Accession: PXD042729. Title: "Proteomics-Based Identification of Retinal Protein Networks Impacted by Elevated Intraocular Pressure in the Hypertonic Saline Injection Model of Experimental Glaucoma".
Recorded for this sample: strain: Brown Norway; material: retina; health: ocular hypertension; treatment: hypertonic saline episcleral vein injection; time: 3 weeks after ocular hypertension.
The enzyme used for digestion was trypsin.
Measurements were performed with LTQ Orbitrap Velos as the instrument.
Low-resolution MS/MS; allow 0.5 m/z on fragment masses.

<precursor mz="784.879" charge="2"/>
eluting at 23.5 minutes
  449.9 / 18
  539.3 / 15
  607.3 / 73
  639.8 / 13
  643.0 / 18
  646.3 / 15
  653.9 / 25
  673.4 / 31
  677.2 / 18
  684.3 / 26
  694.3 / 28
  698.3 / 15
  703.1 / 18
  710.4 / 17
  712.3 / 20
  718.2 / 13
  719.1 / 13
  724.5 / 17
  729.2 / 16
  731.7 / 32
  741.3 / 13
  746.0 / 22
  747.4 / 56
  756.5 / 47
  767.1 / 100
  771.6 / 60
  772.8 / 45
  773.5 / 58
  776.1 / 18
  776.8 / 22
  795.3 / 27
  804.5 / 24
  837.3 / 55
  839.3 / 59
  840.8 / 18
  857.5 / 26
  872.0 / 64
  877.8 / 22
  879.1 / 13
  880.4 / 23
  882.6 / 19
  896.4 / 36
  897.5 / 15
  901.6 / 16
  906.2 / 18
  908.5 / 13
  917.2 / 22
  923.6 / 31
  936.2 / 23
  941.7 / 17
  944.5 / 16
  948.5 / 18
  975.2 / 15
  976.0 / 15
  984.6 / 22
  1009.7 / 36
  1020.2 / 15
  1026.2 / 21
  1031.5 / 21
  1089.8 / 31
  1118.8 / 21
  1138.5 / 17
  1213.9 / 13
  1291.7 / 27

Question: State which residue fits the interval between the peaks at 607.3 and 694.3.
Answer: The interval measures 87.0 and matches serine (S), residue mass 87.0.

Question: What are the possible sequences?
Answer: STIEEITTSSNQKM, high, 99%

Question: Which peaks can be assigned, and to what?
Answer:
607.3,y5
694.3,y6
795.3,y7
896.4,y8
1009.7,y9
1138.5,y10
741.3,y13^2
673.4,b6
1291.7,b12
857.5,b8-18
944.5,b9-18
1031.5,b10-18
776.1,p-18^2
897.5,y8 isotope

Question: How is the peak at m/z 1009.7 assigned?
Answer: The annotation at m/z 1009.7 is y9, which stands for the last 9 residues (ITTSSNQKM), charge 1+.